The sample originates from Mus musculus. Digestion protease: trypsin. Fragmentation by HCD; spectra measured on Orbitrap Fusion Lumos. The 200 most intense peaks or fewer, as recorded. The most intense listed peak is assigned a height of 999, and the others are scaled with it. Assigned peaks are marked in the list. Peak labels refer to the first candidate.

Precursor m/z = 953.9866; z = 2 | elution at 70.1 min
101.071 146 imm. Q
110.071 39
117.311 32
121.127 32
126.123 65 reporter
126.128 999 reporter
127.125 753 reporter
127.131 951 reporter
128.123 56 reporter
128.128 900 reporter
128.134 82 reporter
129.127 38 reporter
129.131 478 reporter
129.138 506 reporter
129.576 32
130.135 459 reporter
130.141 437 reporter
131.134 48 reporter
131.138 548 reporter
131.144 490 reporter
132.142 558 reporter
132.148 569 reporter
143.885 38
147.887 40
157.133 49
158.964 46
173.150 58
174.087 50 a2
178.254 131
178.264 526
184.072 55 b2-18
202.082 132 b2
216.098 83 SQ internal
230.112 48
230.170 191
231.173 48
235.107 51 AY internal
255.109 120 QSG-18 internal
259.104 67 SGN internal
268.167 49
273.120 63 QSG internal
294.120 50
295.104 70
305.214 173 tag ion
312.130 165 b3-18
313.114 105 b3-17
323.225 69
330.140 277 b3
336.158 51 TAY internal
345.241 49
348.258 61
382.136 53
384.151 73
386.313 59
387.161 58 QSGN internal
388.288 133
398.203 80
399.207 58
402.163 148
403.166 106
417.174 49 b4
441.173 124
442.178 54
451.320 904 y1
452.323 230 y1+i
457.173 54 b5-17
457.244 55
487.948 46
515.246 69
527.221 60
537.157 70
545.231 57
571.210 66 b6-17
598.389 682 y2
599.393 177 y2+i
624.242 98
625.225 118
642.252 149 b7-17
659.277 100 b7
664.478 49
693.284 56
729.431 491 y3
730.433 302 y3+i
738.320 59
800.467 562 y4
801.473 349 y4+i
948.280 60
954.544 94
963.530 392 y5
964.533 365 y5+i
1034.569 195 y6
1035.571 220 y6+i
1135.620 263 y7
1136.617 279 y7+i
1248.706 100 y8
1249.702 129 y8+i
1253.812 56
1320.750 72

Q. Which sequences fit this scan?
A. NSQSGNALTAYAMFK[+304.2071] [0.99]